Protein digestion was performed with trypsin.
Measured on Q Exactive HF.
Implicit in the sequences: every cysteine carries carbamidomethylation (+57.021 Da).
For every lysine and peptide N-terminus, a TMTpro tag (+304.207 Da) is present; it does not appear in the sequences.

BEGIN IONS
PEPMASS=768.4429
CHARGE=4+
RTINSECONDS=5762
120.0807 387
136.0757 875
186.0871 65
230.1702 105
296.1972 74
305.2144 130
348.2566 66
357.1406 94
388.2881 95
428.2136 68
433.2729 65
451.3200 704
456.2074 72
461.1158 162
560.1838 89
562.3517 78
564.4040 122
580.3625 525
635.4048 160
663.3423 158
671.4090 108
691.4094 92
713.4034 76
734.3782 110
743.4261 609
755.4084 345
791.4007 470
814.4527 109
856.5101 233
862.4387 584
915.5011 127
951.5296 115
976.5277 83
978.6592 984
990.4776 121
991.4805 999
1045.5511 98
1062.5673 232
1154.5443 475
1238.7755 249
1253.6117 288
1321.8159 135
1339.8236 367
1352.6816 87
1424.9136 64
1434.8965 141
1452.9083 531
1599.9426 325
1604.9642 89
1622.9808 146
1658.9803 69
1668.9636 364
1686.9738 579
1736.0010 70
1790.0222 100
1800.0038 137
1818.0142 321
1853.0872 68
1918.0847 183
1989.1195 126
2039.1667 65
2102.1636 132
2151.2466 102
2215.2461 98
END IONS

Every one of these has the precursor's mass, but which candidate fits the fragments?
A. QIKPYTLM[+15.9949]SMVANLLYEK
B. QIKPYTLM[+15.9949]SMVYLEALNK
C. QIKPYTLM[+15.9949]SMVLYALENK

Choice A (QIKPYTLM[+15.9949]SMVANLLYEK). Compare the matched b and y ions: 14 for A, 9 for B and 9 for C.

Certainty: probable, 95%
Peaks accounted for: 136.0757: Imm-Y; 186.0871: internal AN; 305.2144: whole tag; 433.2729: b1; 451.3200: y1; 562.3517: y2-H2O; 580.3625: y2; 743.4261: y3; 856.5101: y4; 978.6592: b3; 1238.7755: b5; 1321.8159: b6-H2O; 1339.8236: b6; 1424.9136: a7; 1434.8965: b7-H2O; 1452.9083: b7; 1599.9426: b8; 1622.9808: b9-CH4SO; 1658.9803: a9; 1668.9636: b9-H2O; 1686.9738: b9; 1790.0222: a10; 1800.0038: b10-H2O; 1818.0142: b10; 1853.0872: b11-CH4SO; 2102.1636: b13; 2151.2466: b14-CH4SO; 2215.2461: b14